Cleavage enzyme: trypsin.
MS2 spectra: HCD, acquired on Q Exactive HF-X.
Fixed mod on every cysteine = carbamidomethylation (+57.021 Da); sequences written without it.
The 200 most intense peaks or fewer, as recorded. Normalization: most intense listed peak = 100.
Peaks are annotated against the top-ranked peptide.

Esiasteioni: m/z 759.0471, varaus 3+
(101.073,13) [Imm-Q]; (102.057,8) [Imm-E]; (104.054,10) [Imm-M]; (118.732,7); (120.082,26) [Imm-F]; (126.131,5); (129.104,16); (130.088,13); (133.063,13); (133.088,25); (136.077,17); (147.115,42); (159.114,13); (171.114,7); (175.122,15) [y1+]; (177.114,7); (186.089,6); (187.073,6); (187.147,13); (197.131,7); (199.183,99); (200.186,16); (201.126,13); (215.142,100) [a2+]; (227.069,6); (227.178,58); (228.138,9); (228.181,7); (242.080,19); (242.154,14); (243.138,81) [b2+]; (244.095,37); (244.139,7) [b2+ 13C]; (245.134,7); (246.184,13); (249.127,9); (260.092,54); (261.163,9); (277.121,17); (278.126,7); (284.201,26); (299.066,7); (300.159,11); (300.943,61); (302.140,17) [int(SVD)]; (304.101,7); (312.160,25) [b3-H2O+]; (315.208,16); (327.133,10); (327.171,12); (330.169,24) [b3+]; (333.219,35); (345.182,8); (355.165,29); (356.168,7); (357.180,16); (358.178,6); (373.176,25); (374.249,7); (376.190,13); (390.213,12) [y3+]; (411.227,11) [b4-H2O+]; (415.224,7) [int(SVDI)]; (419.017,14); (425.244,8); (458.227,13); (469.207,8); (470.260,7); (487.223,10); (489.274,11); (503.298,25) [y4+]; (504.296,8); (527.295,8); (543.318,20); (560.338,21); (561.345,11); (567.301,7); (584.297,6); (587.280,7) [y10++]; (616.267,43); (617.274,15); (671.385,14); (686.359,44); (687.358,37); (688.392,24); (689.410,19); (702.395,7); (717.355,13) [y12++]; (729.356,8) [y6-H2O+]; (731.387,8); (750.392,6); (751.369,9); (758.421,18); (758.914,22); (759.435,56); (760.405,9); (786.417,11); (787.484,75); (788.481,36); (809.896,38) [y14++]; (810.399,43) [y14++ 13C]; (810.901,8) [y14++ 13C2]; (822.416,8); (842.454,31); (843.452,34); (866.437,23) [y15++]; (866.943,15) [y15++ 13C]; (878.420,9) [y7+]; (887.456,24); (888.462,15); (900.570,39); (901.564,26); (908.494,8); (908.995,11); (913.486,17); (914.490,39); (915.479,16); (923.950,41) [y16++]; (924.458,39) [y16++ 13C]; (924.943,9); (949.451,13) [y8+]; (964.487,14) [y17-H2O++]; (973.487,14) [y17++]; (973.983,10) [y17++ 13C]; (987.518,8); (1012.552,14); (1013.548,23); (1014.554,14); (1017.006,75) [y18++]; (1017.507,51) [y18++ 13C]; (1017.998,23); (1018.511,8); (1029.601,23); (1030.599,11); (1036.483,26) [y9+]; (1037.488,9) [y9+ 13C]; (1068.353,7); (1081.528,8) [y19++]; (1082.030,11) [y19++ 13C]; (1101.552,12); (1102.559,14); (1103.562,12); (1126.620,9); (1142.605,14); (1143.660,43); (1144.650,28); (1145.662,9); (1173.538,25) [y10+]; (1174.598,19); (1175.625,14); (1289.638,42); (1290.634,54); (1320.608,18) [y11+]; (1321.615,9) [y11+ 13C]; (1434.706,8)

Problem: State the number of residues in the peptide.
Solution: Number of residues: 20.

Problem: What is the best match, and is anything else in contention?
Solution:
- LESVDIGQIFHSAMEDISQR [0.99]

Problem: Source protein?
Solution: ATP-dependent helicase/deoxyribonuclease subunit B (addB, A0A2X0QQK9, Brochothrix thermosphacta), residues 816 to 835.

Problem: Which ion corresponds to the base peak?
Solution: The ion at m/z 215.142 is a2+, corresponding to the first 2 residues (LE), charge 1+, minus CO.

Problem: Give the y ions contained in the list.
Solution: y1, y3, y4, y7, y8, y9, y10, y11, y12, y14, y15, y16, y17, y18 and y19.